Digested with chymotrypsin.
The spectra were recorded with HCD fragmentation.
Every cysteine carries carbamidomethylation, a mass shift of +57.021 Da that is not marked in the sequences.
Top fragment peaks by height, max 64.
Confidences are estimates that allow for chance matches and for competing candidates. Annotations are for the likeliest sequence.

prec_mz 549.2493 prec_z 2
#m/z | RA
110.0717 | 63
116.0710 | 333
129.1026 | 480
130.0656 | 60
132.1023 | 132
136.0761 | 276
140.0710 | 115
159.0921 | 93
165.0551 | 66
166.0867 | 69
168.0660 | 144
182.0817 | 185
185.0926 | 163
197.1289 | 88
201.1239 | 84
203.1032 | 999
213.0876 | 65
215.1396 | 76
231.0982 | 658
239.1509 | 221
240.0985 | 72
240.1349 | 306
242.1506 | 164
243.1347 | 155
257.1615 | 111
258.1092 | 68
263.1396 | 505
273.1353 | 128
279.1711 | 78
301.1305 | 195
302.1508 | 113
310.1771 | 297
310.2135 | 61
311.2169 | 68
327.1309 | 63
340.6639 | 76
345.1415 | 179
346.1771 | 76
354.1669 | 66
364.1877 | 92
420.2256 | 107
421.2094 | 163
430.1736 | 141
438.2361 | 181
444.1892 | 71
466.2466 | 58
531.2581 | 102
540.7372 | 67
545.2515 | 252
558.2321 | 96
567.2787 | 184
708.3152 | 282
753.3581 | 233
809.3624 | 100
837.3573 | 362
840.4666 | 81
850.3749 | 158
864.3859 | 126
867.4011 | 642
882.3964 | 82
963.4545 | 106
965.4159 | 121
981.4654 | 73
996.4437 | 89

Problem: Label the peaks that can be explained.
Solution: 182.0817 y1; 310.1771 y2; 438.2361 y3; 567.2787 y4; 753.3581 y5; 867.4011 y6; 996.4437 y7; 231.0982 b2; 345.1415 b3; 420.2256 y3-H2O; 421.2094 y3-NH3; 850.3749 y6-NH3; 213.0876 b2-H2O; 327.1309 b3-H2O; 203.1032 a2; 540.7372 parent-NH3++; 240.0985 internal EQ-H2O; 257.1615 internal QK; 258.1092 internal EQ; 273.1353 internal NW-CO; 301.1305 internal NW; 430.1736 internal ENW; 444.1892 internal WEQ; 558.2321 internal NWEQ; 136.0761 Y immonium; 159.0921 W immonium

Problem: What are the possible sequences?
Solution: {"TENWEQKY": 0.99}